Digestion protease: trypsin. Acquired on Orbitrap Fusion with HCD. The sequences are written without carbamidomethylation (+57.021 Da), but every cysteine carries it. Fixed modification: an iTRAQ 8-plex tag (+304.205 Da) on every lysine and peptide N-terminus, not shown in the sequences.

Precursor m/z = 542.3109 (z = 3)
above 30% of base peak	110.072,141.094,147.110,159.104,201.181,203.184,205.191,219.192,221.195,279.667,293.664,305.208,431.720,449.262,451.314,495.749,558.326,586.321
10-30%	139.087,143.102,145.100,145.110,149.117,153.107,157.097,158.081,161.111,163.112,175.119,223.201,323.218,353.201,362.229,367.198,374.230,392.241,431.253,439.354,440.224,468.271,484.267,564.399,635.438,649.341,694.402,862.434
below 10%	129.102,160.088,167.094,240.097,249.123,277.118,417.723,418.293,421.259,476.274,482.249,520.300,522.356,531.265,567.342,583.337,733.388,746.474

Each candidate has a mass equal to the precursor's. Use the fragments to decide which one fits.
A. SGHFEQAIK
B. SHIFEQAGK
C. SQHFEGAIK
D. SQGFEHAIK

A (SGHFEQAIK).

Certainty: 0.99
Fragment matches:
293.664,b3²⁺
451.314,y1
449.262,b2
586.321,b3
110.072,immonium H
431.720,b5²⁺
558.326,a3
495.749,b6²⁺
305.208,intact tag
367.198,b4²⁺
564.399,y2
392.241,b1
635.438,y3
431.253,b2-H2O
862.434,b5
746.474,y4-NH3
531.265,b7²⁺
249.123,int. FE-CO
733.388,b4
277.118,int. FE
520.300,y6²⁺